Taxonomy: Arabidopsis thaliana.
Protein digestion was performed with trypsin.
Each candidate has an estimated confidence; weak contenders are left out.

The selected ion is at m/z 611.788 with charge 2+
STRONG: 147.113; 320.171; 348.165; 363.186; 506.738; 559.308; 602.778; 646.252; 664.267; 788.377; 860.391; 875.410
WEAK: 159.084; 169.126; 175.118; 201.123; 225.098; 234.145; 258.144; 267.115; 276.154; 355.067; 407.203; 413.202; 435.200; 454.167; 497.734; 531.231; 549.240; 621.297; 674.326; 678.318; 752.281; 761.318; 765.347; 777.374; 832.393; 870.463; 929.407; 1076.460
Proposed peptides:
  [Gln->pyro-Glu]-QVHSNDPVSEK (99%)
Modified residues: cyclisation to pyroglutamate on the N-terminus | Formula: C51H79N15O20 | Monoisotopic mass: 1221.5626 Da | Matched intensity: 88% | Bonds covered: 9 of 10 | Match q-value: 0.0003 | Stretches of unproven order: Q1-V2
What each peak is:
ion	m/z
y1	147.11
int. HS	225.10
y2-H2O	258.14
y2	276.15
a3	320.17
b3	348.17
y3	363.19
a4	407.20
int. PVSE	413.20
b4	435.20
int. HSND	454.17
y9-H2O++	497.73
y9++	506.74
b5-H2O	531.23
b5	549.24
y5	559.31
prec-H2O++	602.78
b6-H2O	646.25
b6	664.27
y6	674.33
b7	761.32
y7	788.38
a8	832.39
b8	860.39
y8	875.41
b9-H2O	929.41
b10	1076.46